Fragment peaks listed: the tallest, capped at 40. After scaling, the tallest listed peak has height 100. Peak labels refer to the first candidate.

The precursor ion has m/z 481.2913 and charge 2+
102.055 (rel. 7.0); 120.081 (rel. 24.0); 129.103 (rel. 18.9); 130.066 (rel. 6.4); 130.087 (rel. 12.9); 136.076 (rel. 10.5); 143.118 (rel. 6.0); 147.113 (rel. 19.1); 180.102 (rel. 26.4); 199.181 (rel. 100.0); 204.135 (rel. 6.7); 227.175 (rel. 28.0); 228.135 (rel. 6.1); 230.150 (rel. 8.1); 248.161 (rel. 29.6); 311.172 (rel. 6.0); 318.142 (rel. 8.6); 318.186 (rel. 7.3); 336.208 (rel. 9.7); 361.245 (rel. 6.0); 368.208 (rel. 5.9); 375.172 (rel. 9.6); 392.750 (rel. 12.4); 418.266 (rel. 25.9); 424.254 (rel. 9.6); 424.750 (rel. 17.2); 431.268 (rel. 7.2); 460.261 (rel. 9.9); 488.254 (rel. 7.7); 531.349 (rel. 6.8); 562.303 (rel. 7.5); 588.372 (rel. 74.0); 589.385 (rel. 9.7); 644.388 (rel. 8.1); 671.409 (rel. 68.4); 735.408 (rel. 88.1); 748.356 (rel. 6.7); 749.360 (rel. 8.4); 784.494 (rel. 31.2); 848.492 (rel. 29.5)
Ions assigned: [(147.113, "y1 +K"), (248.161, "y2 +T"), (361.245, "y3 +I"), (418.266, "y4 +G"), (531.349, "y5 +L"), (588.372, "y6 +G"), (735.408, "y7 +M[Oxidation]"), (368.208, "y7^2+"), (848.492, "y8 +L"), (424.750, "y8^2+"), (227.175, "b2 +IL"), (129.103, "y1-H2O"), (130.087, "y1-NH3"), (230.150, "y2-H2O"), (671.409, "y7-CH4SO"), (336.208, "y7-CH4SO^2+"), (784.494, "y8-CH4SO"), (392.750, "y8-CH4SO^2+"), (199.181, "a2"), (228.135, "int. GLG"), (375.172, "int. M[Oxidation]GLG")]
Sequence: ILM[Oxidation]GLGITK [near certain]
Modified residues: oxidation on M3
Elemental formula: C43H80N10O12S
Theoretical neutral mass: 960.5678 Da
Explained intensity: 77%
Bond coverage: 8 of 8
From protein: ABC-type transport system, ATP-binding protein (CD630_20680, Q188D7)
Location: 138-146
Taxon: Clostridioides difficile

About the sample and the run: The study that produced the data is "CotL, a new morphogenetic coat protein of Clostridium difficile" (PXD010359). This one is from Clostridioides difficile 630. Recorded for this sample: strain: 630; material: spores; extract: total spore proteins, urea 8 M. The protease here was trypsin. Precursors were fragmented using HCD; instrument: Q Exactive HF.